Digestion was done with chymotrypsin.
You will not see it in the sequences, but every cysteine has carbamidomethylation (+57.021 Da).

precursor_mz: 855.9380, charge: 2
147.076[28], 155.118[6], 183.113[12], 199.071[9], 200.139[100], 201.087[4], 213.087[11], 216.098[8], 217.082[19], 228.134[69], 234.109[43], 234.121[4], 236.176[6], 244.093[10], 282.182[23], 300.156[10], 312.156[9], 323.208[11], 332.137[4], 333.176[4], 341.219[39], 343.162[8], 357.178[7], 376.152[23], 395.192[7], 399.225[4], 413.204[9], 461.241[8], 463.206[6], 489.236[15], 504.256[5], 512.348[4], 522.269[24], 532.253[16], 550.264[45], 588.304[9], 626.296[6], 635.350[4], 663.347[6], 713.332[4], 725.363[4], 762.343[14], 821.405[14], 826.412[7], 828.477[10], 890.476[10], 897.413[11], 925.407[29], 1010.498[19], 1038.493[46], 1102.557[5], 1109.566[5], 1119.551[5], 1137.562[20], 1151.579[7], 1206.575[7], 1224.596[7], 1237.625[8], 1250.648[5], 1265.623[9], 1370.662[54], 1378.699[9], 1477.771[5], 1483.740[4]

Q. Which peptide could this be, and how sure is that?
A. NLLPDVTHPDYIVSQ
Estimated confidence: secure, 99%

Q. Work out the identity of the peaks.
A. 147.076 (y1), 200.139 (a2), 213.087 (internal PD), 216.098 (y2-H2O), 217.082 (y2-NH3), 228.134 (b2), 234.109 (y2), 312.156 (internal PDV), 323.208 (b3-H2O), 333.176 (y3), 341.219 (b3), 376.152 (internal PDY), 413.204 (internal PDVT), 489.236 (internal PDYI), 550.264 (internal PDVTH), 588.304 (internal PDYIV), 821.405 (y7), 890.476 (b8), 1102.557 (b10), 1237.625 (a11), 1265.623 (b11), 1370.662 (y12), 1378.699 (b12), 1477.771 (b13), 1483.740 (y13)

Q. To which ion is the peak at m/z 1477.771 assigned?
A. The peak at m/z 1477.771 is the ion b13, which here means the first 13 residues (NLLPDVTHPDYIV), charge 1+.

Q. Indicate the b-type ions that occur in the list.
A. b2, b3, b8, b10, b11, b12 and b13.

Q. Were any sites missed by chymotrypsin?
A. The chain stayed uncut after L2 and Y11, which makes 2.

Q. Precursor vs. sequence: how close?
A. theoretical_mz=855.9385; error=-0.6 ppm.